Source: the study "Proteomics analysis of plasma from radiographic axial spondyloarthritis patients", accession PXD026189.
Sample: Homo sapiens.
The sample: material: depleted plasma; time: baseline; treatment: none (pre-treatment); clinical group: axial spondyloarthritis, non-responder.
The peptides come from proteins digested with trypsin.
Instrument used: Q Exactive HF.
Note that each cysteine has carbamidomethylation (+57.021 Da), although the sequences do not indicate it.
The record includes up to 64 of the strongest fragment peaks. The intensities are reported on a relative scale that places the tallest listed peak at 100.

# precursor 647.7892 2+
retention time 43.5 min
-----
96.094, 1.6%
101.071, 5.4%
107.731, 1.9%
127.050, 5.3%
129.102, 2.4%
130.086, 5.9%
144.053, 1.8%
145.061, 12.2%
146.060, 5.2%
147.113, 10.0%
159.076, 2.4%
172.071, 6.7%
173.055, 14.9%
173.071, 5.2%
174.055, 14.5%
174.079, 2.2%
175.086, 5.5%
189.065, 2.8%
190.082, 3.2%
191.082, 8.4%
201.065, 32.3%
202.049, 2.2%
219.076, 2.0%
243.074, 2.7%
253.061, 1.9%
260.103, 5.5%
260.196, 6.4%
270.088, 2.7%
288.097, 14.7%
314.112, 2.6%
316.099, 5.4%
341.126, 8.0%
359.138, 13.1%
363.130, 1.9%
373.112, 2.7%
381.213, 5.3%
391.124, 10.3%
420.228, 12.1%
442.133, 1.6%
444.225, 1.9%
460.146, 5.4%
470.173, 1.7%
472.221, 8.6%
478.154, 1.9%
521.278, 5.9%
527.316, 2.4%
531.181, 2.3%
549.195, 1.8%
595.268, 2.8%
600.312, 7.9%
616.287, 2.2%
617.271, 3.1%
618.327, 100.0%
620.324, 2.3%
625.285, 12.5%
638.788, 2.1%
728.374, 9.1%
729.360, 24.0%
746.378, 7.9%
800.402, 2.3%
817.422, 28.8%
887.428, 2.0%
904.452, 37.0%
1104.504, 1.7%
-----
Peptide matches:
* DGW(diox)SAQPTCIK: fairly high
Modifications: dioxidation on W3; Calculated mass: 1293.5660 Da; Error: -1.6 ppm; Cleavages seen: 9 of 10; Protein match: Complement factor H (CFH, P08603); Location: 497-507; Taxon: Homo sapiens
Fragment annotation: 618.327 = y5 | 904.452 = y8 | 817.422 = y7 | 729.360 = y6-17 | 173.055 = b2 | 359.138 = internal PTC | 145.061 = a2 | 420.228 = y3 | 391.124 = b3 | 147.113 = y1 | 728.374 = y6-18 | 472.221 = internal PTCI | 341.126 = internal PTC-18 | 746.378 = y6 | 600.312 = y5-18 | 260.196 = y2 | 130.086 = y1-17 | 521.278 = y4 | 460.146 = b4-18 | 101.071 = Imm-Q | 373.112 = b3-18 | 159.076 = internal SA | 129.102 = y1-18 | 800.402 = y7-17 | 531.181 = b5-18 | 638.788 = precursor-18^2 | 887.428 = y8-17 | 363.130 = a3 | 478.154 = b4 | 549.195 = b5 | 1104.504 = y9-18